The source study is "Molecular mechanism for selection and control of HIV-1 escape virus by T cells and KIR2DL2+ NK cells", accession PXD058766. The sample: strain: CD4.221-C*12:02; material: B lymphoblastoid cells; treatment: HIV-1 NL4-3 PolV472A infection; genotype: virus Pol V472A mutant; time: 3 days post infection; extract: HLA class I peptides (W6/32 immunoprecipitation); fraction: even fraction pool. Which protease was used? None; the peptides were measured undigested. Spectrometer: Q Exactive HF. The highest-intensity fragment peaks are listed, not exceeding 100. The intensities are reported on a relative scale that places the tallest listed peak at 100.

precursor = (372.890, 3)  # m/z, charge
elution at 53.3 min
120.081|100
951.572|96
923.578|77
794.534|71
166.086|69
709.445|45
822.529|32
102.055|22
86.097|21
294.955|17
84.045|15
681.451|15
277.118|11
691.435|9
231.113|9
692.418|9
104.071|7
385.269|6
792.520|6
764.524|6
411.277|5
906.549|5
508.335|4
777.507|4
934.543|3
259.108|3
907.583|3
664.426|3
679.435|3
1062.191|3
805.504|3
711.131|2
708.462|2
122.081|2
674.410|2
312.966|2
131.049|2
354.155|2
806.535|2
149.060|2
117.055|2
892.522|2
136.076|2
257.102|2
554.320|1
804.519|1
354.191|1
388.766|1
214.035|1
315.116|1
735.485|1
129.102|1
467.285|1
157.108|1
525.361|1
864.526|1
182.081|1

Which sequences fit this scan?
- RIRVPSIEF, 99%

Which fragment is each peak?
immonium E-H2O at 84.045, immonium L/I at 86.097, immonium E at 102.055, immonium F at 120.081, y1 at 166.086, y2-H2O at 277.118, b8-H2O²⁺ at 467.285, b4-NH3 at 508.335, b4 at 525.361, a6 at 681.451, b6-H2O at 691.435, b6-NH3 at 692.418, b6 at 709.445, a7 at 794.534, b7-H2O at 804.519, b7-NH3 at 805.504, b7 at 822.529, a8 at 923.578, b8-NH3 at 934.543, b8 at 951.572